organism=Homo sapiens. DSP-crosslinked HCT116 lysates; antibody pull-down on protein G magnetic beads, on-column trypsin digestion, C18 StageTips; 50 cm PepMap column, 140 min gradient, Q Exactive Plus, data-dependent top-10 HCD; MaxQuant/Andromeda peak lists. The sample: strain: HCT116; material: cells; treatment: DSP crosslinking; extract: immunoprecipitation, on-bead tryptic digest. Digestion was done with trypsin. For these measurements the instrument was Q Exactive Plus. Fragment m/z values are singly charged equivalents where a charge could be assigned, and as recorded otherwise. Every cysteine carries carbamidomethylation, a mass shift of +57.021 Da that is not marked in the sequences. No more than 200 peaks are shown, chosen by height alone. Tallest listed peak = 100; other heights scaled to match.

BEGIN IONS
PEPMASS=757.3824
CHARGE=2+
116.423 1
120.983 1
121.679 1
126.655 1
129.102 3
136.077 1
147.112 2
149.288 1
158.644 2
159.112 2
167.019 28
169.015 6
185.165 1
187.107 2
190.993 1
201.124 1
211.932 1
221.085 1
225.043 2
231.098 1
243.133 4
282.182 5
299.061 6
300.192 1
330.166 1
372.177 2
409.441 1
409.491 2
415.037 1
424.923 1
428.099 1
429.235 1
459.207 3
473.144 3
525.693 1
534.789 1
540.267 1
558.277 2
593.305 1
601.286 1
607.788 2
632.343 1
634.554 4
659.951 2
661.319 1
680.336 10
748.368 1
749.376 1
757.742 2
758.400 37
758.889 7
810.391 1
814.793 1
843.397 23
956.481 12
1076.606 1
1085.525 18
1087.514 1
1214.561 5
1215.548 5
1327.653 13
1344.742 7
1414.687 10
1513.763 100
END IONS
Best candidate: VSLEEIYSGCTKK, very high
Calculated monoisotopic mass: 1512.7494 Da
Bonds covered: 9 of 12
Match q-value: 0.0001
Protein match: DnaJ homolog subfamily B member 1 (DNAJB1, P25685)
Order not fixed by the main ion series: G9-K12
Fragment matches:
y1-H2O 129.102
immonium Y 136.077
y1 147.112
a2 159.112
b2 187.107
b3-H2O 282.182
b3 300.192
internal SLE 330.166
internal LEE 372.177
b4 429.235
internal SLEE 459.207
b5-H2O 540.267
b5 558.277
y5 593.305
y10(2+) 607.788
y6 680.336
precursor-H2O(2+) 748.368
y7 843.397
y8 956.481
y9 1085.525
y10 1214.561
y11 1327.653
y12 1414.687